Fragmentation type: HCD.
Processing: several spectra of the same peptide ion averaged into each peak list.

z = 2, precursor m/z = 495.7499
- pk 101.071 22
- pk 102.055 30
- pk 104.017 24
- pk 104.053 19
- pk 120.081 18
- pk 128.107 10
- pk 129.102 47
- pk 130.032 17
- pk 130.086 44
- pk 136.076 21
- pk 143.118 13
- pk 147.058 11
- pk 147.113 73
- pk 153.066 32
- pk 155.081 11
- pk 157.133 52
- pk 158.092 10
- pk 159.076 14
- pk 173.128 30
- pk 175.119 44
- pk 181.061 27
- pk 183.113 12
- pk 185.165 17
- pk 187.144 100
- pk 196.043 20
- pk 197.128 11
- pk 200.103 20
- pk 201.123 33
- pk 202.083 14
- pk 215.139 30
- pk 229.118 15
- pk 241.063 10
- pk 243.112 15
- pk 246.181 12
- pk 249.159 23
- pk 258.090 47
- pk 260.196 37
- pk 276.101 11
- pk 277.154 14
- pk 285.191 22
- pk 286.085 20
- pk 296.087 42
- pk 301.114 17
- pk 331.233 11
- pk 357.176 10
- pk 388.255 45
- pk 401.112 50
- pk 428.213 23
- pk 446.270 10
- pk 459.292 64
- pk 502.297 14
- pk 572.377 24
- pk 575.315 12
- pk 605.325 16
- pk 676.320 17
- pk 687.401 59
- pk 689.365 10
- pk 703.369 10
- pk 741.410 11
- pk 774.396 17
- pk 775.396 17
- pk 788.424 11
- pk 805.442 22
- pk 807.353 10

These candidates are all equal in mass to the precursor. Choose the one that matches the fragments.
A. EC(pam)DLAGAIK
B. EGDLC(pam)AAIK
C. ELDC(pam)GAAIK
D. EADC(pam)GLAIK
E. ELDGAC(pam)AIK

(A)
Series b and y, matched ions: 7 for A, 3 for B, 4 for C, 3 for D and 3 for E.

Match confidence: 99%
Peak labels:
* 147.113 = y1
* 260.196 = y2
* 331.233 = y3
* 388.255 = y4
* 459.292 = y5
* 572.377 = y6
* 687.401 = y7
* 129.102 = y1-H2O
* 130.086 = y1-NH3
* 286.085 = b2-H2O
* 401.112 = b3-H2O
* 102.055 = a1
* 276.101 = a2
* 200.103 = internal-AGA
* 357.176 = internal-DLAG